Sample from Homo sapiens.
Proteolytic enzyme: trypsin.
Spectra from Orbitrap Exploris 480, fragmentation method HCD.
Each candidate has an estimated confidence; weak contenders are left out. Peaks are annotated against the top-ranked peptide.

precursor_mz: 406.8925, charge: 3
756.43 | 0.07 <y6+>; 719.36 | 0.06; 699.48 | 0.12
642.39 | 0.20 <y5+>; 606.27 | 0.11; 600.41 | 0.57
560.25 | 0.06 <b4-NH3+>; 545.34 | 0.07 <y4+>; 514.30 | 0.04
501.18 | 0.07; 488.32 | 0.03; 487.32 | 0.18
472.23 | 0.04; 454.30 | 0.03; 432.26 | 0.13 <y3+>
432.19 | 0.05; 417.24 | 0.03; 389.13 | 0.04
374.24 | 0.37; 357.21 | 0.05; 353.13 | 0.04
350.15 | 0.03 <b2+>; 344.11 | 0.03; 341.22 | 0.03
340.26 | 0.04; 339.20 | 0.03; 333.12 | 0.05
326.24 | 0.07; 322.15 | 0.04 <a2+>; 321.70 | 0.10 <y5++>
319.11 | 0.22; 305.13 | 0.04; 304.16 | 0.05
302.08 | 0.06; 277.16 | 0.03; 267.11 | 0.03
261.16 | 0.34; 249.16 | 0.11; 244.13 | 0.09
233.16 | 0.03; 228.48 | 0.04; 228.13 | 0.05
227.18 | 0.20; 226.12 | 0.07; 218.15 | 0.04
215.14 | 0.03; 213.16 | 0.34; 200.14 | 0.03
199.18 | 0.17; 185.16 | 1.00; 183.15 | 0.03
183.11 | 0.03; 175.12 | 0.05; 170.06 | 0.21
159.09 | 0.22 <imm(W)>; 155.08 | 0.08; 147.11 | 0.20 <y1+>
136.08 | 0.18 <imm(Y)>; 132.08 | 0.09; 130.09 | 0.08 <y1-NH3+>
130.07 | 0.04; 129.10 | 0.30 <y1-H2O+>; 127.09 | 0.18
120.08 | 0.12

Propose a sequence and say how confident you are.
#1 WYLNPLERK, 99%

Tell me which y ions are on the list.
y1, y3, y4, y5 and y6.

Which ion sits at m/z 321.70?
You are looking at y5++ at m/z 321.70, which corresponds to the last 5 residues (PLERK), charge 2+.

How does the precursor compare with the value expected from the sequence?
The theoretical m/z is 406.8925, which gives an error of 0.0 ppm.